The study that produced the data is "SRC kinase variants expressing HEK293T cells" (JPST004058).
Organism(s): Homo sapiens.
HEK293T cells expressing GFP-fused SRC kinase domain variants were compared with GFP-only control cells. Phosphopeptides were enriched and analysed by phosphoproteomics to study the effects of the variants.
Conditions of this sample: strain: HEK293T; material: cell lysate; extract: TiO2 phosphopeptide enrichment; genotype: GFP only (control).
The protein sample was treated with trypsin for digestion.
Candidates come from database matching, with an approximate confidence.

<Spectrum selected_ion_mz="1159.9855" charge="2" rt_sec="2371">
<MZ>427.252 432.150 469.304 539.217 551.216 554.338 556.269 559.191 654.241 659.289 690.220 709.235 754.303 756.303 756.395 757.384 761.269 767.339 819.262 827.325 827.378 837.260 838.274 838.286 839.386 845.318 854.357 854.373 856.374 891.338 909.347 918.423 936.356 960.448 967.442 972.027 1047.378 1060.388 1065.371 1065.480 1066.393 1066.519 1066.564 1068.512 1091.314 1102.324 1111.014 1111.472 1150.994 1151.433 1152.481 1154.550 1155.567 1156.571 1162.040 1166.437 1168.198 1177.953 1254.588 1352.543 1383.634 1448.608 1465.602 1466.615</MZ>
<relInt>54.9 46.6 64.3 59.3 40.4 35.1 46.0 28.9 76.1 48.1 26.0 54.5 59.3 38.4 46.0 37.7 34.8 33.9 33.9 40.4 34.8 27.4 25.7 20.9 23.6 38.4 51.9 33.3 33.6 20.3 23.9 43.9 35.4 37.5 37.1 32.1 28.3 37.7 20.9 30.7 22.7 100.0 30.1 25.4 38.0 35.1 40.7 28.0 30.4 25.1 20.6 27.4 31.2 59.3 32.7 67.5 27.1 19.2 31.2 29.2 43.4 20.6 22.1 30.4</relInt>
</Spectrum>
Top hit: EC(cam)SEAMEVETSVISIDS(ph)PQK
Certainty: 90%
Modified residues: carbamidomethylation on C2 and phosphorylation on S17; Share of listed intensity explained: 41%; Bonds covered: 10 of 19; Taxon: Homo sapiens; Precursor neutral mass: 2317.956 Da; Residues whose order the peaks leave open: E1-E7, S17-K20
Fragment matches:
y4+	539.217
y5-H3PO4+	556.269
b5-H2O+	559.191
y5+	654.241
b6-H2O+	690.220
y7-H3PO4+	756.395
y14-H3PO4++	757.384
y6+	767.339
b7-H2O+	819.262
b7+	837.260
y7+	854.373
b8+	936.356
y8+	967.442
b9-H2O+	1047.378
b9+	1065.371
y9+	1066.519
prec-H3PO4++	1111.014
prec-H2O++	1150.994
b10+	1166.437
y11+	1254.588
b12+	1352.543
y12+	1383.634
b13+	1465.602
b13+ M+1	1466.615